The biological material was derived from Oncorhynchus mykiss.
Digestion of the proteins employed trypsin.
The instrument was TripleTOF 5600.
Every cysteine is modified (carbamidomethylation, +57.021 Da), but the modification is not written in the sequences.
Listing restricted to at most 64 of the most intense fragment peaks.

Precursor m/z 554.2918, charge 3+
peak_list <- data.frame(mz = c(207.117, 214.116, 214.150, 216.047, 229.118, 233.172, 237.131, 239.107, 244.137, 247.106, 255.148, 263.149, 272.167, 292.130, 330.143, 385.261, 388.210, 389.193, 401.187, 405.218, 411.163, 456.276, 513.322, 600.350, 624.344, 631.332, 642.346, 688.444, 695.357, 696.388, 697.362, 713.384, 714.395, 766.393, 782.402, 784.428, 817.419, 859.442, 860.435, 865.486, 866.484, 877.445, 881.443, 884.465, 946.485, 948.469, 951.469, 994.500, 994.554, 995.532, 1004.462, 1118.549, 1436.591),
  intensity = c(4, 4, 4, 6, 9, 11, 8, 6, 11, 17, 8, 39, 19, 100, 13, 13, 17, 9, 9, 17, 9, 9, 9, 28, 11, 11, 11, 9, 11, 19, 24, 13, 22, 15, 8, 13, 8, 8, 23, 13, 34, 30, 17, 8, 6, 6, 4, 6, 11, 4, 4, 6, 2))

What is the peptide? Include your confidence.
{"QLTLADAAYNSQLPR": "99%"}

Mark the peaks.
877.445 is y7, 600.350 is y5, 697.362 is y6-17, 860.435 is y7-17, 714.395 is y6, 272.167 is y2, 696.388 is y6-18, 713.384 is b7, 385.261 is y3, 330.143 is internal NSQ, 784.428 is b8, 624.344 is b6-18, 642.346 is b6, 456.276 is b4, 513.322 is y4, 255.148 is y2-17, 859.442 is y7-18

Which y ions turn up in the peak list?
y2, y3, y4, y5, y6 and y7.

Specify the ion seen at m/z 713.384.
For m/z 713.384, the assignment is b7: the first 7 residues (QLTLADA), charge 1+.

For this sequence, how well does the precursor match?
The deviation from the calculated m/z of 554.2933 is -2.7 ppm.

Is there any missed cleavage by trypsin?
Zero missed sites.